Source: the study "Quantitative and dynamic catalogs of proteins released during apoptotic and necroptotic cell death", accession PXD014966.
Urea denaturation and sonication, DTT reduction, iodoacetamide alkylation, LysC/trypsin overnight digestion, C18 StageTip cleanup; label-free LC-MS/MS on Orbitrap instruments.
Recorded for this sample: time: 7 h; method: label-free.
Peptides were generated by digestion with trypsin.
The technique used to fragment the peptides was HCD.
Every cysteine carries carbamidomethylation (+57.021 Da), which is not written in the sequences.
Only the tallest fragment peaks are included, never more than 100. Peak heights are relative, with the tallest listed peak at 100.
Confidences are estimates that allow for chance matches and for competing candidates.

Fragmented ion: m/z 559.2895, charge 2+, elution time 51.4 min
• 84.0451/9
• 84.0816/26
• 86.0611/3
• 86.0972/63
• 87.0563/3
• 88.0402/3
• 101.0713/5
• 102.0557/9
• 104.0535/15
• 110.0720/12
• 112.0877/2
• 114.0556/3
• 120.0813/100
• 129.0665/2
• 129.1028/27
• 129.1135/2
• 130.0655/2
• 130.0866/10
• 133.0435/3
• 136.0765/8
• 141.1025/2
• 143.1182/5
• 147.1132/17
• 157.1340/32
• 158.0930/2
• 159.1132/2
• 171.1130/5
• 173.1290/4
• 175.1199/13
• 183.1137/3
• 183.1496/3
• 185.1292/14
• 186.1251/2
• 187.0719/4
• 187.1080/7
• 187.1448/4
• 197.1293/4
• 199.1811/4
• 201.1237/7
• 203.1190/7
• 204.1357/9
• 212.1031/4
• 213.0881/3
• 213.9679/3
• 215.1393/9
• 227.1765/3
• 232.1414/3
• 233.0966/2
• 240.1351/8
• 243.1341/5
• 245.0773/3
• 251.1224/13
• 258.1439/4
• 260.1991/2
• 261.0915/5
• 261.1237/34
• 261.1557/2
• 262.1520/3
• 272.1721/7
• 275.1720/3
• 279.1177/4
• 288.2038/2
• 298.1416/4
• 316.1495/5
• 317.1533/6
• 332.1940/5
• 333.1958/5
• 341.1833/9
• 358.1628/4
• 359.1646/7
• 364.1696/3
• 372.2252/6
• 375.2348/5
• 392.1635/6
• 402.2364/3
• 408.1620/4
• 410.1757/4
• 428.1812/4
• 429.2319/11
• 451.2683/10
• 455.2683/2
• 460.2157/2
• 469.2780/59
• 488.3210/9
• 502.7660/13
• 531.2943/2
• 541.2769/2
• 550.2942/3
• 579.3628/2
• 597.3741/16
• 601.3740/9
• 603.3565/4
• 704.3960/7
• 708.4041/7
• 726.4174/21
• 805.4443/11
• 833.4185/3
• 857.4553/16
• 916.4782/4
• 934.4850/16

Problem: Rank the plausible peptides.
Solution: [Acetyl]-AFMEKPPAGK (very high, 99%)

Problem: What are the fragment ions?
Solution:
84.0451,Imm-E-18
84.0816,Imm-K-17
86.0611,a_1
101.0713,internal AG-28
102.0557,Imm-E
104.0535,Imm-M
114.0556,b_1
120.0813,Imm-F
129.0665,internal AG
129.1028,y_1-18
130.0866,y_1-17
147.1132,y_1
186.1251,y_2-18
187.1080,y_2-17
204.1357,y_2
233.0966,internal ME-28
251.1224,internal FM-28
258.1439,y_3-17
261.0915,internal ME
261.1237,b_2
275.1720,y_3
279.1177,internal FM
316.1495,b_5-18(2+)
364.1696,a_3
372.2252,y_4
392.1635,b_3
408.1620,internal FME
429.2319,y_8(2+)
469.2780,y_5
502.7660,y_9(2+)
597.3741,y_6
708.4041,y_7-18
726.4174,y_7
857.4553,y_8
Likely co-fragmented peptide: AIETTDIISR (2+, m/z 559.81): y_1 175.1199, b_2 185.1292, y_2 262.1520, y_3 375.2348, y_4 488.3210, y_6 704.3960, y_7 805.4443, y_8 934.4850